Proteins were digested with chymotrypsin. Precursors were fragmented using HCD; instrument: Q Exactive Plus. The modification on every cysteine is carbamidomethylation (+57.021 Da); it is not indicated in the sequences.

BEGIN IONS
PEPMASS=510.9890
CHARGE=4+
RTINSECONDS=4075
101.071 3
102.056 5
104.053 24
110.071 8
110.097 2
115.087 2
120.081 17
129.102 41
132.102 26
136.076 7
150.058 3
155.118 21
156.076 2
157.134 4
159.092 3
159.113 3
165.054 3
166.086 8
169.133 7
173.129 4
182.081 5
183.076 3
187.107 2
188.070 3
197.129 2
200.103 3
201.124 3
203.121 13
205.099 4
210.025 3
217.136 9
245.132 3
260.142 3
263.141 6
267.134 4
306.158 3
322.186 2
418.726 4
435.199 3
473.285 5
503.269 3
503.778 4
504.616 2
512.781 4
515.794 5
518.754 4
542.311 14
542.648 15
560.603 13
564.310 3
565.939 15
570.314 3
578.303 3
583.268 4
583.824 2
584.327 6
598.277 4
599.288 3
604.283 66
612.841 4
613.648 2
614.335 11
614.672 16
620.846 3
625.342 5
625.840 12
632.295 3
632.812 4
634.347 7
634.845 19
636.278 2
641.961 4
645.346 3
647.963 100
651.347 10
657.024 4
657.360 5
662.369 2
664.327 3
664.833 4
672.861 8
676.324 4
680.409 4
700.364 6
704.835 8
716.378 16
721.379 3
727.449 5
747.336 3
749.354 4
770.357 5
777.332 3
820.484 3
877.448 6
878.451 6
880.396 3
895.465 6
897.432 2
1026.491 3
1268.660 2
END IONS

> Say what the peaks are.
y_1+ +M (150.058) | y_2+ +R (306.158) | y_3+ +E (435.199) | y_7+ (749.354) | y_8+ +M (880.396) | y_9++ +R (518.754) | y_10++ +E (583.268) | y_11++ +V (632.812) | y_12++ +S (676.324) | y_13++ +G (704.835) | y_14++ +M (770.357) | y_15+++ +R (565.939) | y_16+++ +D (604.283) | y_17+++ +M (647.963) | b_7+ (777.332) | b_14++ (747.336) | a_2+ (203.121) | E immonium (102.056) | M immonium (104.053)

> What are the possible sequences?
VMDRMGSVERMGSGIERM
P(correct): 0.99
Lower-ranked matches: none

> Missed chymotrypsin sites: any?
No missed cleavages.

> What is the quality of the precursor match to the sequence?
m/z calculated: 510.9916. Resulting error: -5.1 ppm.

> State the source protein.
Heterogeneous nuclear ribonucleoprotein M (HNRNPM, P52272), residues 440 to 457.